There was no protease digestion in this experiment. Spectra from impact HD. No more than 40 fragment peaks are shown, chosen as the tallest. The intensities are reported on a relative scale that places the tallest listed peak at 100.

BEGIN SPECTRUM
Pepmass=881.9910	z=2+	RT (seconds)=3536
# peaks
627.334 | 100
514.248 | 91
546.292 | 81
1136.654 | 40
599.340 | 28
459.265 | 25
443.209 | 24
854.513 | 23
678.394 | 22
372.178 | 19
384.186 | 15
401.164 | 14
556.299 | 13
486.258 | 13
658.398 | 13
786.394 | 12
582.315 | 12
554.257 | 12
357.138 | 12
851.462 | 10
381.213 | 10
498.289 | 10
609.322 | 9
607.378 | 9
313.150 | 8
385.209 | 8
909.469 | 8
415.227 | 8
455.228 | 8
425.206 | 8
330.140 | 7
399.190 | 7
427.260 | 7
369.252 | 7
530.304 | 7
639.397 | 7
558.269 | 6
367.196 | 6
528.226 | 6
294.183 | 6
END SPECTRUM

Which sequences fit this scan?
LEEAALPGQPVKAPVML
Confidence: high

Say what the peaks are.
m/z 372.178: b3
m/z 385.209: internal EAAL
m/z 425.206: b4-H2O
m/z 443.209: b4
m/z 459.265: y4
m/z 486.258: a5
m/z 514.248: b5
m/z 530.304: y5
m/z 599.340: a6
m/z 609.322: b6-H2O
m/z 627.334: b6
m/z 658.398: y6
m/z 854.513: y8
m/z 909.469: b9
m/z 1136.654: y11

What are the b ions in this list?
b3, b4, b5, b6 and b9.

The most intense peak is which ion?
Peak m/z 627.334 -> b6: the first 6 residues (LEEAAL), charge 1+.

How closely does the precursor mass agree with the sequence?
By calculation the m/z is 881.9922, which means an error of -1.4 ppm.

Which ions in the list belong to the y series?
y4, y5, y6, y8 and y11.